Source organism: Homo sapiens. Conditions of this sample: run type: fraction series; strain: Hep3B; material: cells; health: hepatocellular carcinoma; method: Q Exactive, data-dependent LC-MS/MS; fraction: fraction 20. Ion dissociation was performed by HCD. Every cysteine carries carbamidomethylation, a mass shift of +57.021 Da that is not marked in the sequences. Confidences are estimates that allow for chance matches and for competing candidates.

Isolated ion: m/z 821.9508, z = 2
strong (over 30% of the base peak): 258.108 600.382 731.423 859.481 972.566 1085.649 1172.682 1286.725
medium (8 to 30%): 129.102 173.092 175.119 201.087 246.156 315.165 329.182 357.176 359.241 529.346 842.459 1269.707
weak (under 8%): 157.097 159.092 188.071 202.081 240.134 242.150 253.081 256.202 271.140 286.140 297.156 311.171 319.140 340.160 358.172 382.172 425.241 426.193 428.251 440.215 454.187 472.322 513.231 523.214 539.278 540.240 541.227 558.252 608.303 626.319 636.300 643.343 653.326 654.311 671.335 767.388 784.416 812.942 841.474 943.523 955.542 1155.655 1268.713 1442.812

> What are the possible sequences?
1) AEGVNSLLQMAGLLAR, 0.99

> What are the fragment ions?
m/z 129.10: internal GV-CO
m/z 157.10: internal GV
m/z 173.09: a2
m/z 175.12: y1
m/z 201.09: b2
m/z 202.08: internal NS
m/z 242.15: internal LQ
m/z 246.16: y2
m/z 258.11: b3
m/z 271.14: internal GVN
m/z 286.14: internal EGV
m/z 297.16: internal NSL-H2O
m/z 315.17: internal NSL
m/z 329.18: a4
m/z 357.18: b4
m/z 358.17: internal GVNS
m/z 359.24: y3
m/z 428.25: internal NSLL
m/z 472.32: y4
m/z 529.35: y5
m/z 540.24: b6-H2O
m/z 541.23: b6-NH3
m/z 558.25: b6
m/z 600.38: y6
m/z 643.34: a7
m/z 653.33: b7-H2O
m/z 654.31: b7-NH3
m/z 671.34: b7
m/z 731.42: y7
m/z 767.39: b8-NH3
m/z 784.42: b8
m/z 812.94: prec-H2O 2+
m/z 842.46: y8-NH3
m/z 859.48: y8
m/z 955.54: y9-NH3
m/z 972.57: y9
m/z 1085.65: y10
m/z 1155.66: y11-NH3
m/z 1172.68: y11
m/z 1268.71: y12-H2O
m/z 1269.71: y12-NH3
m/z 1286.73: y12
m/z 1442.81: y14

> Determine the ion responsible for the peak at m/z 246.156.
Identity of m/z 246.156: y2 - the last 2 residues (AR), charge 1+.

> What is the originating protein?
Replication factor C subunit 2 (RFC2, P35250), residues 328 to 343.